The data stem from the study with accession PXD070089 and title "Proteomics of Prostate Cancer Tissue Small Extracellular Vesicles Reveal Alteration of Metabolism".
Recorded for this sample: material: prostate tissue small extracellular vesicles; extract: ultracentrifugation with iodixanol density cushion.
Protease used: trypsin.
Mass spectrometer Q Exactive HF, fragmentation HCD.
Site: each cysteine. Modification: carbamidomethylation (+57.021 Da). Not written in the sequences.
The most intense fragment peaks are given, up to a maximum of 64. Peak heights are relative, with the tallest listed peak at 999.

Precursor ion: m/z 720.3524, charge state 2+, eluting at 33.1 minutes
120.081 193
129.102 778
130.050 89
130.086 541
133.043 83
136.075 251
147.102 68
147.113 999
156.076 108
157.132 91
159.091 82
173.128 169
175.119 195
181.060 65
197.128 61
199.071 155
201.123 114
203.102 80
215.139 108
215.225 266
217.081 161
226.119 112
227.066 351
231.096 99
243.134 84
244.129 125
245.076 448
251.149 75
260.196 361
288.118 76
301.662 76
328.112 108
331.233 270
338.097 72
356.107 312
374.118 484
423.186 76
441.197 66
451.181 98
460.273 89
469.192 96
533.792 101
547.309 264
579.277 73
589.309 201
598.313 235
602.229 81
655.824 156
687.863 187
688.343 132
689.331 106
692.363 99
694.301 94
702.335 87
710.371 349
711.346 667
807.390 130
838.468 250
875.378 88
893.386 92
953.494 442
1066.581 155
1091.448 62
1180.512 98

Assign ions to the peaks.
y1 at 147.113, y2 at 260.196, y3 at 331.233, y4 at 460.273, y5 at 547.309, y6 at 710.371, y7 at 838.468, y8 at 953.494, y9 at 1066.581, y9++ at 533.792, y10++ at 598.313, y11++ at 655.824, b2 at 245.076, b3 at 374.118, b5 at 602.229, b7 at 893.386, y1-H2O at 129.102, y1-NH3 at 130.086, y6-H2O at 692.363, y10-H2O++ at 589.309, b2-H2O at 227.066, b3-H2O at 356.107, b4-H2O at 469.192, b7-H2O at 875.378, b9-H2O at 1091.448, a2 at 217.081, precursor-H2O++ at 711.346, int(EL-CO) at 215.139, int(EL) at 243.134, int(DK) at 244.129, int(SEA) at 288.118, int(YSEA) at 451.181, immonium Y at 136.075

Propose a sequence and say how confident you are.
#1 EDELDKYSEALK, 99%

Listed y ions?
y1, y2, y3, y4, y5, y6, y7, y8, y9, y10 and y11.

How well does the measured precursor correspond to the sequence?
By calculation the m/z is 720.3487, which means an error of +5.2 ppm.

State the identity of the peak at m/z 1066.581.
m/z 1066.581 is labelled y9, which refers to the last 9 residues (LDKYSEALK), charge 1+.